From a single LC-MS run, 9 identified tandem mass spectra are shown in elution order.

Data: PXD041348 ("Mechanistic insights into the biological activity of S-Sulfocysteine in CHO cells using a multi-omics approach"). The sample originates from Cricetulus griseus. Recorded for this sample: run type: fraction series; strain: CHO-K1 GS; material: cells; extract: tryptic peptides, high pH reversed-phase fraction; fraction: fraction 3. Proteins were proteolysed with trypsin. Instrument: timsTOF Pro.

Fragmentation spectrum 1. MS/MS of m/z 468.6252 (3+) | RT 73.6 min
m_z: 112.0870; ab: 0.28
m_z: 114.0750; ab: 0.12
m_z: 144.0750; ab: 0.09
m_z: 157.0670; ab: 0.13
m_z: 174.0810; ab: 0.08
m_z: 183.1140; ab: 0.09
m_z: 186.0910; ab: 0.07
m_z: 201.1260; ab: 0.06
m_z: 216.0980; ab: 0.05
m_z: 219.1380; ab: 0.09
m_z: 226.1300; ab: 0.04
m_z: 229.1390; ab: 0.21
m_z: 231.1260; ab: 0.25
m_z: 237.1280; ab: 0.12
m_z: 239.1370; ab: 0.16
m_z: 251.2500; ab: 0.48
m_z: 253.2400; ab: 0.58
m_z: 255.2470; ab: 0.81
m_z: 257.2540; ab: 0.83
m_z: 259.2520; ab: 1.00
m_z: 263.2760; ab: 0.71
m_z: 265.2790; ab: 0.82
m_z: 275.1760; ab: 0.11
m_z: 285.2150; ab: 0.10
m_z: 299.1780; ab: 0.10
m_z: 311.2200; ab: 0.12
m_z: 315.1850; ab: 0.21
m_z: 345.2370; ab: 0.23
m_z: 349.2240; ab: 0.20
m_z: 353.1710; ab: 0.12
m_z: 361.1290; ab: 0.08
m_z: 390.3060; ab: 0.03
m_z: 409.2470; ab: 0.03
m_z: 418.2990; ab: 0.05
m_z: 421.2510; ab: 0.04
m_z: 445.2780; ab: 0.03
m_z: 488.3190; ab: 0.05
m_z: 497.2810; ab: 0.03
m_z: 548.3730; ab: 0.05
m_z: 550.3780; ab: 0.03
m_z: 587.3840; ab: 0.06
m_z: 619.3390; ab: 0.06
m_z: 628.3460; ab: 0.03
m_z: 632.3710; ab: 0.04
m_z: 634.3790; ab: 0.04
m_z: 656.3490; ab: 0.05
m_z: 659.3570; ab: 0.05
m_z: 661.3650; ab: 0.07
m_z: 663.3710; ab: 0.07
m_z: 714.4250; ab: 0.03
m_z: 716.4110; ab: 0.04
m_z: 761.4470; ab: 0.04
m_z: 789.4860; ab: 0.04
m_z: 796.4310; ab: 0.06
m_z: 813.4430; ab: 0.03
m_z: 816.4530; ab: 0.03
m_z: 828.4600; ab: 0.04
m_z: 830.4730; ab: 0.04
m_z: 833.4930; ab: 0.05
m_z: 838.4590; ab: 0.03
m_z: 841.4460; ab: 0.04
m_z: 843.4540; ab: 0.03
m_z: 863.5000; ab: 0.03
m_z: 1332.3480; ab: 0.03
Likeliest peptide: [+304.2071]-LRNEVTVLR (0.90)
Modified residues: a TMTpro tag on the N-terminus
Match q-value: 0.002
Marked peaks: Imm-R-17 (112.0870); a1 (390.3060); b4(2+) (409.2470); b1 (418.2990); y4 (488.3190); y5 (587.3840); y7-17 (813.4430); y7 (830.4730)

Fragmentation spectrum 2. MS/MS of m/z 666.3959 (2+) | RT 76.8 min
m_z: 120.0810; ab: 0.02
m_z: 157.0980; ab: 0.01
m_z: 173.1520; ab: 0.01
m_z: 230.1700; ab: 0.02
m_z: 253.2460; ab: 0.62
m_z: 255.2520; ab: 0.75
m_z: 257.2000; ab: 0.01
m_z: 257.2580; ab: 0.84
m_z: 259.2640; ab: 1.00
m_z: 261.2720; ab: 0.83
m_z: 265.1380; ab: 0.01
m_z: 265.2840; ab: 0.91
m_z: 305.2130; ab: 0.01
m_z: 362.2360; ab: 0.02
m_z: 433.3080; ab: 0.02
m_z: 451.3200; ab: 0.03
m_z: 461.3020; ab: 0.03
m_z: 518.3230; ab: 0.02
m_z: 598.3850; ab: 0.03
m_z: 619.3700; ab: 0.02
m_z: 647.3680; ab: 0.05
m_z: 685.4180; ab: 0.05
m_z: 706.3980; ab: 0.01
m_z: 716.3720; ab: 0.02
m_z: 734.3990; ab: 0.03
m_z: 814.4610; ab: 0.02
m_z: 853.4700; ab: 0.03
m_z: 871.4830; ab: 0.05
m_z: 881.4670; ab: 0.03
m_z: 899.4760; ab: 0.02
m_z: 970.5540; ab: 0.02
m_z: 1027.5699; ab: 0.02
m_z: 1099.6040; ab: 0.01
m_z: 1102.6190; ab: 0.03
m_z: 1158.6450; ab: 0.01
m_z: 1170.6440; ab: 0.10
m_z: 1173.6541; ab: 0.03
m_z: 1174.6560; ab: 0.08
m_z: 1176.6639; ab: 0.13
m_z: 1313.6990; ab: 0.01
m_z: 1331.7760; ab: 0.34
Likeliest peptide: [+304.2071]-GVGESFK[+304.2071] (0.90)
Modified residues: a TMTpro tag on the N-terminus and a TMTpro tag on K7
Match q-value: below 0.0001
Marked peaks: Imm-F (120.0810); tag ion (305.2130); b1 (362.2360); a2 (433.3080); y1 (451.3200); b2 (461.3020); b3 (518.3230); y2 (598.3850); a4 (619.3700); b4 (647.3680); y3 (685.4180); b5 (734.3990); y4 (814.4610); y5-18 (853.4700); y5 (871.4830); b6 (881.4670); y6 (970.5540); p (1331.7760)

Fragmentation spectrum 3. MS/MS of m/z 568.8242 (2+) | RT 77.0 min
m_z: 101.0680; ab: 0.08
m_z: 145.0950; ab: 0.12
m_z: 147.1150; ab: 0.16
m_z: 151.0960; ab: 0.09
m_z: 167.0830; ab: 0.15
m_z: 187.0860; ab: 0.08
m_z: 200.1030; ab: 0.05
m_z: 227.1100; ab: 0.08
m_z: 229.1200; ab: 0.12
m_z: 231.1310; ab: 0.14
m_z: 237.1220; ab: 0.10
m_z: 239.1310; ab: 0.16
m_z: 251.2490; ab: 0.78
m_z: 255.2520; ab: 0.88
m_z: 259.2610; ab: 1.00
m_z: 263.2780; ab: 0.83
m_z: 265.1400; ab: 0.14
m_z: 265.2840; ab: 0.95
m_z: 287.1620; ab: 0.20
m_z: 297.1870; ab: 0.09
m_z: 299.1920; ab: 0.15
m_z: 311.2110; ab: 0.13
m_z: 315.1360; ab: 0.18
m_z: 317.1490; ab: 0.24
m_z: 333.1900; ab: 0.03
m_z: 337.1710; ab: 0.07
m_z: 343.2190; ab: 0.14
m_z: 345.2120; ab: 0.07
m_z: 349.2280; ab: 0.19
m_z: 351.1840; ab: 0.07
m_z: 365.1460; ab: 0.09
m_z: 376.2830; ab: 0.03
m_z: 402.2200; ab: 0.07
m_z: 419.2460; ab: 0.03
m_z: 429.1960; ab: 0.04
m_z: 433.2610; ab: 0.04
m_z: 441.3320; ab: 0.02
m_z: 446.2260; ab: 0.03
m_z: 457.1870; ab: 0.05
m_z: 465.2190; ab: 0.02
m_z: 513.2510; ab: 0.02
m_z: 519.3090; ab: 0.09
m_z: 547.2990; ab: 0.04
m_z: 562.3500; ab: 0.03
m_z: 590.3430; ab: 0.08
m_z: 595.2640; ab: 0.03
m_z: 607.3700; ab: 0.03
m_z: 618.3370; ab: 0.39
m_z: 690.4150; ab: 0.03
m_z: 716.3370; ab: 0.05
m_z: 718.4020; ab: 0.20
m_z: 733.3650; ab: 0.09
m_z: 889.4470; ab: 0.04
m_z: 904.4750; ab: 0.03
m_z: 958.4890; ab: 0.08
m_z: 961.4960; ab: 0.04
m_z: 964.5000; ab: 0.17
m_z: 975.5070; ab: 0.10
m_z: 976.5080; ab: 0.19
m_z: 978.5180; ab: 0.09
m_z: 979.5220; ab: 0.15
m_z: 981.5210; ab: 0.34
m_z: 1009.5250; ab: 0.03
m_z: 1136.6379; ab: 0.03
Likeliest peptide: [+304.2071]-VDAQMLR (0.90)
Modified residues: a TMTpro tag on the N-terminus
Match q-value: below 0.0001
Marked peaks: a1 (376.2830); y3-17 (402.2200); y3 (419.2460); b2 (519.3090); y4 (547.2990); a3 (562.3500); b3 (590.3430); y5 (618.3370); y6-17 (716.3370); b4 (718.4020); y6 (733.3650); p (1136.6379)

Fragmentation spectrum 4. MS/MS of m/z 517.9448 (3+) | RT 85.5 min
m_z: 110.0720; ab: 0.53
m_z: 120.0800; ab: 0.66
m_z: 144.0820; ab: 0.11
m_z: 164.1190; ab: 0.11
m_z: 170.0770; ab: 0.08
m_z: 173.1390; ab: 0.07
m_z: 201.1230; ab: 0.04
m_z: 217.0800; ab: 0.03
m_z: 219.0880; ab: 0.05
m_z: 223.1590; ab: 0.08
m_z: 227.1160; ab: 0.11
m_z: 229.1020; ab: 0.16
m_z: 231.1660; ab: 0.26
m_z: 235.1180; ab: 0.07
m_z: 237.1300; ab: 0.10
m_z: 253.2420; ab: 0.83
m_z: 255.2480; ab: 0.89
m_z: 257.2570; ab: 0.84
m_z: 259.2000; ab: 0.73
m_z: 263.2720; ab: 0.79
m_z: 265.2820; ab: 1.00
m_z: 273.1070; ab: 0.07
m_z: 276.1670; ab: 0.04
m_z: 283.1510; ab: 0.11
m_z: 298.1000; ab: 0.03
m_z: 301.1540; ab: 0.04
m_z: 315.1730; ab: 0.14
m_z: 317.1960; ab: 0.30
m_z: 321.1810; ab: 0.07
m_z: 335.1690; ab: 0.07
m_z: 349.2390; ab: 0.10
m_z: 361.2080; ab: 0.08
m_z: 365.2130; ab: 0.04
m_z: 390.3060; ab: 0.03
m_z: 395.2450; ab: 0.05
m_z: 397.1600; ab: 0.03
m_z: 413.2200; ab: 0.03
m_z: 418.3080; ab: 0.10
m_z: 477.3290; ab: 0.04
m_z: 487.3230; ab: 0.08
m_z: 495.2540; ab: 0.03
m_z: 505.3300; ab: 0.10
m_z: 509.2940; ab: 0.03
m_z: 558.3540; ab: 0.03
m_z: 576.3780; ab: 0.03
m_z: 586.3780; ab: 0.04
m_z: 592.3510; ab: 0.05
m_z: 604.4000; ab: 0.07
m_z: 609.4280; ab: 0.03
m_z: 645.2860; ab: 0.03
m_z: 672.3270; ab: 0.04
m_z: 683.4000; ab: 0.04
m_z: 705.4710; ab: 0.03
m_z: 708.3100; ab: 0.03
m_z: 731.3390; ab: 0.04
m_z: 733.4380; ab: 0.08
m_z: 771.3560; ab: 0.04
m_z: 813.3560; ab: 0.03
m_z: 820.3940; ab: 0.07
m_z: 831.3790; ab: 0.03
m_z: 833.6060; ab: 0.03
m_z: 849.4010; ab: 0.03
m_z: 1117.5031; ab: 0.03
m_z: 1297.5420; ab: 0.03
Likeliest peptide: [+304.2071]-ISVEFC[+57.0215]HVTR (0.90)
Modified residues: a TMTpro tag on the N-terminus and carbamidomethylation on C6
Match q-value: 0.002
Marked peaks: Imm-H (110.0720); Imm-F (120.0800); y2 (276.1670); a1 (390.3060); a2 (477.3290); b2-18 (487.3230); b2 (505.3300); b3 (604.4000); y5 (672.3270); b4 (733.4380); y9-17 (1117.5031)

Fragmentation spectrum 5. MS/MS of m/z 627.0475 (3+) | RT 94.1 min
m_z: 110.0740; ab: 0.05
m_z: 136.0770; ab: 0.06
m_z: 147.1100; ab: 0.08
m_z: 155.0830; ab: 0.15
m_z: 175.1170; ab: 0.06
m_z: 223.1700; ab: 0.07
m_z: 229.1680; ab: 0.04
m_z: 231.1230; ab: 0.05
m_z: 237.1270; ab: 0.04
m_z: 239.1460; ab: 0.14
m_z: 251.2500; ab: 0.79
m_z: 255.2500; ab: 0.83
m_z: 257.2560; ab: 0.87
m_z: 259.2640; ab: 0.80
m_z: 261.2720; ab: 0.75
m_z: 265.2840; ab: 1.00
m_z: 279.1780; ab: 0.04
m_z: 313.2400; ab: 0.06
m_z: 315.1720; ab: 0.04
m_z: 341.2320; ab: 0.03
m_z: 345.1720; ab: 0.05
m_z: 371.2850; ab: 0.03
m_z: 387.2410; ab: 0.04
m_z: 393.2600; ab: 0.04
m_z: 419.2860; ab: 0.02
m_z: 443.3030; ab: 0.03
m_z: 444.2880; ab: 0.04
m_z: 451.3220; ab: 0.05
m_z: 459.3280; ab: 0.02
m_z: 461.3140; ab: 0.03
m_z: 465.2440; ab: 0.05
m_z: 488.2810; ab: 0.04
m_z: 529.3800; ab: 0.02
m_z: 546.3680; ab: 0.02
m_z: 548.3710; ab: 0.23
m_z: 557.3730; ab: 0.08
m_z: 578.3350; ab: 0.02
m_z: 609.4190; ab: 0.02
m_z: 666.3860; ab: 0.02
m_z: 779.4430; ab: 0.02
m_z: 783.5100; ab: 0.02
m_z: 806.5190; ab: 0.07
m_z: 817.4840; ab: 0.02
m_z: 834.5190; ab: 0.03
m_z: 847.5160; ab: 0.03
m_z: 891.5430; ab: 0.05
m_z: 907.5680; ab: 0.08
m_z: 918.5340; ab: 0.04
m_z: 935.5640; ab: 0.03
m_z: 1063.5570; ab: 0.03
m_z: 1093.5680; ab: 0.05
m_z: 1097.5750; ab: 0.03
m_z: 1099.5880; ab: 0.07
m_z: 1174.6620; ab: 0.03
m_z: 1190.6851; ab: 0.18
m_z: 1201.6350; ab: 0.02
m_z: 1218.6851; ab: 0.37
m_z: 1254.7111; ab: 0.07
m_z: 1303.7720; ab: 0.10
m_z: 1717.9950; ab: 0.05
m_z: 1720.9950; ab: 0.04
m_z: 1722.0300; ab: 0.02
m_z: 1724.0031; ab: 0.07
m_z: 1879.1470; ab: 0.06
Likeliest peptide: [+304.2071]-RIPYTPGEIPK[+304.2071] (0.90)
Modified residues: a TMTpro tag on the N-terminus and a TMTpro tag on K11
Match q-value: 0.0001
Marked peaks: Imm-Y (136.0770); y4-17(2+) (387.2410); y1 (451.3220); b1 (461.3140); y2 (548.3710); b2-17 (557.3730); b9(2+) (666.3860); a4 (806.5190); b4-17 (817.4840); b4 (834.5190); y5 (847.5160); a5 (907.5680); b5-17 (918.5340); b5 (935.5640); y8-18 (1190.6851); b8-17 (1201.6350); b8 (1218.6851)

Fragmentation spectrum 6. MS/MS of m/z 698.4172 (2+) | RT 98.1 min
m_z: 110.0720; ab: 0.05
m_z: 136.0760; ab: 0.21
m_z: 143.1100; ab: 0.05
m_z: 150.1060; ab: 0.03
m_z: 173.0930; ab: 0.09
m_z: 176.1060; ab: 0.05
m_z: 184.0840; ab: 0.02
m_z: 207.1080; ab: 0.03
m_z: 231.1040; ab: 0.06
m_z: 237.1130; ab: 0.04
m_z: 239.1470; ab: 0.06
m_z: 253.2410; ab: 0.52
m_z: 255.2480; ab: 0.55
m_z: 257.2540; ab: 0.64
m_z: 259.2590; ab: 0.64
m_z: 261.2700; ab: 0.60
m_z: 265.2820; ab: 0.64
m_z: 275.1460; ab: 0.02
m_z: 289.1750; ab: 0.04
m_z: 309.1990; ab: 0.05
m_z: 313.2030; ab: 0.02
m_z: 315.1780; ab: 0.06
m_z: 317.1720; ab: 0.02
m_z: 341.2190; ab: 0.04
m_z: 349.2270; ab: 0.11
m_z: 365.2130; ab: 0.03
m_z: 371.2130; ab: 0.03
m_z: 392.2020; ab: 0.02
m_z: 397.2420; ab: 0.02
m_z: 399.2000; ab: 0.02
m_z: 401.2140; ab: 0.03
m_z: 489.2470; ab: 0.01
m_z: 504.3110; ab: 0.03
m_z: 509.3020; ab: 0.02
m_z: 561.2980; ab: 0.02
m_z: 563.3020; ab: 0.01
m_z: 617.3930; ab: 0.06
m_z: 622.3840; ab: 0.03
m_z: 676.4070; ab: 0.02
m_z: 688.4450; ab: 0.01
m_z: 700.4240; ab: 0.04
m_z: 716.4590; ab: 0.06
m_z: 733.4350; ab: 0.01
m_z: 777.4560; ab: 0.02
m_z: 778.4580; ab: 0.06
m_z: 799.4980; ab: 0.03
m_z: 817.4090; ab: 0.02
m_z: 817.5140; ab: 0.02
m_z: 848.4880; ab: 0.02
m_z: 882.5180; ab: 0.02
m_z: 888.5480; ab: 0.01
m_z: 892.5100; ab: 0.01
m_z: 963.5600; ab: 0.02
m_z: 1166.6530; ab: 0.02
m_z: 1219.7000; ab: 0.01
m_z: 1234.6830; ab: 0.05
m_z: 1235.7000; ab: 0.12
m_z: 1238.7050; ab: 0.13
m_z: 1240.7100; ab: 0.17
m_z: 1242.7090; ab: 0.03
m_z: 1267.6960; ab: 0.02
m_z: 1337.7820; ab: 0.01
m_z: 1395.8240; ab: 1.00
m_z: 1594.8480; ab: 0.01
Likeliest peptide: [+304.2071]-GAALVTAVAYR (0.90)
Modified residues: a TMTpro tag on the N-terminus
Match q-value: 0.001
Marked peaks: Imm-Y (136.0760); b3 (504.3110); b4 (617.3930); b5 (716.4590); b6-18 (799.4980); b6 (817.5140); b7 (888.5480); y8 (892.5100); y9 (963.5600); p (1395.8240)

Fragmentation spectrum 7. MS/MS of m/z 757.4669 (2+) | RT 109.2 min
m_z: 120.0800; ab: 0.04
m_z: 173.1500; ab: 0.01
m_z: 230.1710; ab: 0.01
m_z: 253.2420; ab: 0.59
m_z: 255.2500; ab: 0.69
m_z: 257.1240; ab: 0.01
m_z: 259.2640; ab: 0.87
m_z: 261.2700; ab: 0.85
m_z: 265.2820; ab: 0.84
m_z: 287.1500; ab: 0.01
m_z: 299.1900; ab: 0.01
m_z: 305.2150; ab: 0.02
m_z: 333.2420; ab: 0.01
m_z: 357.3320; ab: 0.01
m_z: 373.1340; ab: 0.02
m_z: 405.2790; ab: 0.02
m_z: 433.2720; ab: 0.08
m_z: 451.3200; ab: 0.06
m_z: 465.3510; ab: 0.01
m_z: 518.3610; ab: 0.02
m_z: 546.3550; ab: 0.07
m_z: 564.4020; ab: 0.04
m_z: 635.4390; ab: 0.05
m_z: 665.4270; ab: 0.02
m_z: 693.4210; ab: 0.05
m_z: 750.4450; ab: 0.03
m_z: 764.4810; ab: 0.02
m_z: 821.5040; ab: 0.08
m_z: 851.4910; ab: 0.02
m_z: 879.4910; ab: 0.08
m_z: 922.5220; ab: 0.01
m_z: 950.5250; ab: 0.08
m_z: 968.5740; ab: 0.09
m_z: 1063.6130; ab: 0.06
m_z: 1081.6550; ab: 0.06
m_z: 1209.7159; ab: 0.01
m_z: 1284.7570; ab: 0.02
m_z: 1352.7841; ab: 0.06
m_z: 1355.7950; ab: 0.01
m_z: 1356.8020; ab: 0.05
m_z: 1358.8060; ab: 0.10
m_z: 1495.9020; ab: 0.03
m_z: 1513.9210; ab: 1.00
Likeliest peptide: [+304.2071]-QIFGEAIK[+304.2071] (0.90)
Modified residues: a TMTpro tag on the N-terminus and a TMTpro tag on K8
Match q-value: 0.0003
Marked peaks: Imm-F (120.0800); tag ion (305.2150); a1 (405.2790); b1 (433.2720); y1 (451.3200); a2 (518.3610); b2 (546.3550); y2 (564.4020); y3 (635.4390); a3 (665.4270); b3 (693.4210); b4 (750.4450); y4 (764.4810); y5 (821.5040); a5 (851.4910); b5 (879.4910); b6 (950.5250); y6 (968.5740); b7 (1063.6130); y7 (1081.6550); p (1513.9210)

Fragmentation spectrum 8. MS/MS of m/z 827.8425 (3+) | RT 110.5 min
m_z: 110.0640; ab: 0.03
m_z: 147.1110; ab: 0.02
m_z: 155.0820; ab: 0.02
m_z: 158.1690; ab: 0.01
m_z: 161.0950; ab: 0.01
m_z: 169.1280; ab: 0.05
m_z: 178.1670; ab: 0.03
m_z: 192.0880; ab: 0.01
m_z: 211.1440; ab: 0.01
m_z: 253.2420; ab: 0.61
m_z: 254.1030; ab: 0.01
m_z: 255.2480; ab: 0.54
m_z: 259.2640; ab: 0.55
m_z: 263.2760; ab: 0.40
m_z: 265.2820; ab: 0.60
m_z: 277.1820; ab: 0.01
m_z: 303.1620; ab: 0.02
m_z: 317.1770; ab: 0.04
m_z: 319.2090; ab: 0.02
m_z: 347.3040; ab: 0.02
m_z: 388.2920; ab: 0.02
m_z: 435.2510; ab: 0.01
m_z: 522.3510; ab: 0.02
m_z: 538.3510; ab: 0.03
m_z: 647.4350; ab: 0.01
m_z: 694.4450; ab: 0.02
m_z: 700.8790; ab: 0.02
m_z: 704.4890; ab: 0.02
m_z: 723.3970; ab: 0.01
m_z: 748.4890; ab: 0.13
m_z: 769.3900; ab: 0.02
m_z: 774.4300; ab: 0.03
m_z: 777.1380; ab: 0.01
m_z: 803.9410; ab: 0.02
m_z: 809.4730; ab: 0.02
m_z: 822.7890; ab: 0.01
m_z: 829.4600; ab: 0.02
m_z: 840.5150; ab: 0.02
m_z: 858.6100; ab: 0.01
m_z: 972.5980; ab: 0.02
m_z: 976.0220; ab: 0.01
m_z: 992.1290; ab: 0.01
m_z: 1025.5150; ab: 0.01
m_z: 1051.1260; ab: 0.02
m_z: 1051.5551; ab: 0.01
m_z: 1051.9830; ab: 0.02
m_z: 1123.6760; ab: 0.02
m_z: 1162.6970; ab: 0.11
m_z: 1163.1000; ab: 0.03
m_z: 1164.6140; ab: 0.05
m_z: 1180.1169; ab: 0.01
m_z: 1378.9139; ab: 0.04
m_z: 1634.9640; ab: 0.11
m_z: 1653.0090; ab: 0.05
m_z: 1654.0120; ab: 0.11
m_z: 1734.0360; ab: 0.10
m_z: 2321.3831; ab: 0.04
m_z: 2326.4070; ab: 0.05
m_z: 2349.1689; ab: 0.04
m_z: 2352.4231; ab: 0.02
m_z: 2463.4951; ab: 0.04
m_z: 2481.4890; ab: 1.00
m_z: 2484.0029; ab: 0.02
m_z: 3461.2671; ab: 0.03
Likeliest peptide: [+304.2071]-ESGPVVETVK[+304.2071]VPLSK[+304.2071] (0.90)
Modified residues: a TMTpro tag on the N-terminus, a TMTpro tag on K10 and a TMTpro tag on K15
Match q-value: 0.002
Marked peaks: y2 (538.3510); y4 (748.4890); b5 (774.4300); b10-17(2+) (809.4730); b13(2+) (972.5980); y7 (1378.9139); b10 (1634.9640); b11 (1734.0360)

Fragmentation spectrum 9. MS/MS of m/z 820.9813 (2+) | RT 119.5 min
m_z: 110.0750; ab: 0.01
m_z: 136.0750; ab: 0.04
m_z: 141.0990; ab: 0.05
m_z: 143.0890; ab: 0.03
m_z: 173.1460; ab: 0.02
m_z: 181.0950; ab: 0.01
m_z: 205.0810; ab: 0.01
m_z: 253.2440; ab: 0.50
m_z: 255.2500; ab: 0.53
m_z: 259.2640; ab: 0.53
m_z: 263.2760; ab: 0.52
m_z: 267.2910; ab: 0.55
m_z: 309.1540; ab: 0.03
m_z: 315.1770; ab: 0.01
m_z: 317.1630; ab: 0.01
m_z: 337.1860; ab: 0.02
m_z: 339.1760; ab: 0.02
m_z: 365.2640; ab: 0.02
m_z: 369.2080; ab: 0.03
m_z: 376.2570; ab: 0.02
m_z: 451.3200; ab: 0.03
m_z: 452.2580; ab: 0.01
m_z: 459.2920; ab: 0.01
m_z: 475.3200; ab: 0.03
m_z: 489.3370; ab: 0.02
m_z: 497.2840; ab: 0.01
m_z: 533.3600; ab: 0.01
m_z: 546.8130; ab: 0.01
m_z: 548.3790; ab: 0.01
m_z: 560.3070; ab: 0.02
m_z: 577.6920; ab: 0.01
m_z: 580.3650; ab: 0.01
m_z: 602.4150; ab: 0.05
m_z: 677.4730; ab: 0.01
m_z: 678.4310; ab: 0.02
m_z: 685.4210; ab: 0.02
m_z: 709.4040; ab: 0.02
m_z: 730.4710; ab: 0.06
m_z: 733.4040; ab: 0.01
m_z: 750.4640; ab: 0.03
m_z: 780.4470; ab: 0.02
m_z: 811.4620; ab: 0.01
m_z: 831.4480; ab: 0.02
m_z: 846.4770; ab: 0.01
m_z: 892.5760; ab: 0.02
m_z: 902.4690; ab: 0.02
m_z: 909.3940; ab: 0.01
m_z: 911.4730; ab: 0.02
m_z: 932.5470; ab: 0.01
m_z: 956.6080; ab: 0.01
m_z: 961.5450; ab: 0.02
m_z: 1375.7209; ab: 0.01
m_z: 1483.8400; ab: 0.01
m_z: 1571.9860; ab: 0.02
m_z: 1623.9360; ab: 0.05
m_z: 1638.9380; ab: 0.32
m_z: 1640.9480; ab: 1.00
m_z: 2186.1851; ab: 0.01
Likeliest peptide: [+304.2071]-ALLQMAEEK[+304.2071] (0.90)
Modified residues: a TMTpro tag on the N-terminus and a TMTpro tag on K9
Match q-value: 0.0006
Marked peaks: b1 (376.2570); y1 (451.3200); b2 (489.3370); y2 (580.3650); b3 (602.4150); y3 (709.4040); b4 (730.4710); y4 (780.4470); y5 (911.4730); b6 (932.5470); p (1640.9480)